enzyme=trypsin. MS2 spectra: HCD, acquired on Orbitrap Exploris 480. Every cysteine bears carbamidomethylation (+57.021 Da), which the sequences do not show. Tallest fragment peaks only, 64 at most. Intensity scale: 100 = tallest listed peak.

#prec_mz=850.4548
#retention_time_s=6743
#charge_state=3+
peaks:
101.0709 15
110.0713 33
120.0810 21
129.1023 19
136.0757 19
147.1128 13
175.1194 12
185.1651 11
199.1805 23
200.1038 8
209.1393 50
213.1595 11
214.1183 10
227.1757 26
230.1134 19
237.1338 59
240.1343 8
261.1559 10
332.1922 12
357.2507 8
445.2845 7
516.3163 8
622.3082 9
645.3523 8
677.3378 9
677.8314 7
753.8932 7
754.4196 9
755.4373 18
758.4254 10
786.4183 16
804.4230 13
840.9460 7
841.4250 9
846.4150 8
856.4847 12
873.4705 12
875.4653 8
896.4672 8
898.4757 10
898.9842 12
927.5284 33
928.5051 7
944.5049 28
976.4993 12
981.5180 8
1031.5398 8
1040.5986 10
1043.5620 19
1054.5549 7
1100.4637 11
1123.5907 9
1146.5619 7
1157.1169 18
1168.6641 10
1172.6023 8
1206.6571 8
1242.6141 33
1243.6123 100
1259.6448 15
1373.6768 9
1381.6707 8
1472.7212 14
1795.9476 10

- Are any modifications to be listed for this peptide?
  The answer is no.

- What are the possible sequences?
  HVFLEKPPGATLSEVADLEALANK
Confidence: 99%
Next best: none close

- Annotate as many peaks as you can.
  {"110.0713": "immonium H", "120.0810": "immonium F", "129.1023": "y1-18", "147.1128": "y1", "209.1393": "a2", "230.1134": "internal-GAT", "237.1338": "b2", "261.1559": "y2", "332.1922": "y3", "445.2845": "y4", "516.3163": "y5", "645.3523": "y6", "753.8932": "b14(2+)", "754.4196": "b6", "840.9460": "y17-18(2+)", "841.4250": "y17-17(2+)", "873.4705": "y8", "896.4672": "b17(2+)", "898.4757": "y18(2+)", "898.9842": "y18(2+) isotope", "944.5049": "y9", "1043.5620": "y10", "1157.1169": "y22(2+)", "1172.6023": "y11", "1206.6571": "y23(2+)", "1242.6141": "y12-17", "1259.6448": "y12", "1795.9476": "y18"}
Probable second peptide in the scan: FEGLHDDGATGPLAQIATPQLIER, 3+, precursor 850.44. Ions: y1 175.1194, y6 755.4373, y7 856.4847, y8 927.5284, b11 1100.4637, y10 1168.6641